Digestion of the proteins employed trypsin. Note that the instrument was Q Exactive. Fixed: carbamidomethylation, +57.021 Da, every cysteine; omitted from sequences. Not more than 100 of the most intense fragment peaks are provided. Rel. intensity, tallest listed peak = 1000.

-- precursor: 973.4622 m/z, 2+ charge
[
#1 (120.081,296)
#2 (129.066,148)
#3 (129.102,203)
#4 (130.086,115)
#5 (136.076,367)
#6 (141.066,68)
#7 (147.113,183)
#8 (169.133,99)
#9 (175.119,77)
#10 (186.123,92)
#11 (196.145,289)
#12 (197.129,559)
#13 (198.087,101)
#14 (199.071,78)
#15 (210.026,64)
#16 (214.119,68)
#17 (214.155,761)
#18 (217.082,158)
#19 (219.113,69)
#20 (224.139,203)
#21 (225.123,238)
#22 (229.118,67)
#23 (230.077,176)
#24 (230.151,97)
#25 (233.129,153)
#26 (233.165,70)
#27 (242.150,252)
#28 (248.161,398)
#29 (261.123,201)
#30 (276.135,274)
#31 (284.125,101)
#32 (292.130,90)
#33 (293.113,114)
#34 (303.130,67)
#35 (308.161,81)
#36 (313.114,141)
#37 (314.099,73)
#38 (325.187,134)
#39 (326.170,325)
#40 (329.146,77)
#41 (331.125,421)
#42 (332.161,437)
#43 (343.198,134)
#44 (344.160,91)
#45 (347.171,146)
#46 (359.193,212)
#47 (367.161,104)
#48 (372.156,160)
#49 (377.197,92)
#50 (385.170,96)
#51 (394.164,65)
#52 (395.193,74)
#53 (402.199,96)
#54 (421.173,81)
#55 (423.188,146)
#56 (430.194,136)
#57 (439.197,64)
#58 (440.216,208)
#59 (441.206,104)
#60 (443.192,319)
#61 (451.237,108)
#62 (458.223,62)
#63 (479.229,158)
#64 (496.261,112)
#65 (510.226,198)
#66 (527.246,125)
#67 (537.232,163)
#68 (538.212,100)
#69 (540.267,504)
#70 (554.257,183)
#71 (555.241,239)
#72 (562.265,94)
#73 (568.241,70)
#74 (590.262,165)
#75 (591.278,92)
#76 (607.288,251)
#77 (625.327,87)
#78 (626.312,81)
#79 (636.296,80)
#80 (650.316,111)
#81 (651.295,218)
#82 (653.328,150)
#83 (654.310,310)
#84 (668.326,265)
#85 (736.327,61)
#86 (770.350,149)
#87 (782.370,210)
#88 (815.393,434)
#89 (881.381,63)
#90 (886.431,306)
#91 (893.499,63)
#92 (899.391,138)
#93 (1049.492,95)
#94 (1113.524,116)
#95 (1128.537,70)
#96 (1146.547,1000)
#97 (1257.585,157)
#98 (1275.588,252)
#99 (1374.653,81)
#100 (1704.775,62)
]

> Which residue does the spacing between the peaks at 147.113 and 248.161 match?
Observed 101.048, residue mass 101.048, matched to threonine (T).

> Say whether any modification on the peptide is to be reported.
Yes, the peptide is modified: deamidation on N4.

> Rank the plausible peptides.
1) QLTN[Deamidated]NVEPYAFQYETK | 0.95

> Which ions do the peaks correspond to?
147.113 is y1, 248.161 is y2, 540.267 is y4, 668.326 is y5, 815.393 is y6, 886.431 is y7, 1049.492 is y8, 1146.547 is y9, 1275.588 is y10, 1374.653 is y11, 1704.775 is y14, 242.150 is b2, 343.198 is b3, 458.223 is b4, 129.102 is y1-18, 130.086 is y1-17, 230.151 is y2-18, 359.193 is y3-18, 650.316 is y5-18, 651.295 is y5-17, 1128.537 is y9-18, 1257.585 is y10-18, 224.139 is b2-18, 225.123 is b2-17, 325.187 is b3-18, 326.170 is b3-17, 440.216 is b4-18, 554.257 is b5-18, 555.241 is b5-17, 653.328 is b6-18, 654.310 is b6-17, 782.370 is b7-18, 1113.524 is b10-18, 214.155 is a2, 186.123 is int(NV-28), 199.071 is int(TN[Deamidated]-18), 214.119 is int(NV), 217.082 is int(TN[Deamidated]), 219.113 is int(AF), 229.118 is int(VE), 230.077 is int(N[Deamidated]N), 233.129 is int(PY-28), 261.123 is int(PY), 276.135 is int(FQ), 292.130 is int(QY), 293.113 is int(YE), 313.114 is int(TN[Deamidated]N-18), 329.146 is int(N[Deamidated]NV), 331.125 is int(TN[Deamidated]N), 332.161 is int(PYA), 347.171 is int(AFQ), 394.164 is int(YET), 421.173 is int(QYE), 430.194 is int(TN[Deamidated]NV), 439.197 is int(FQY), 479.229 is int(PYAF), 568.241 is int(FQYE), 607.288 is int(PYAFQ), 770.350 is int(PYAFQY), 120.081 is F immonium, 136.076 is Y immonium

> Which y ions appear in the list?
y1, y2, y4, y5, y6, y7, y8, y9, y10, y11 and y14.

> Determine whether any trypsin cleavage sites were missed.
None were missed.

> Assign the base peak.
The annotation at m/z 1146.547 is y9, which stands for the last 9 residues (PYAFQYETK), charge 1+.

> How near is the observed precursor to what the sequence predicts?
Theory gives m/z 973.4625; the error is then -0.3 ppm.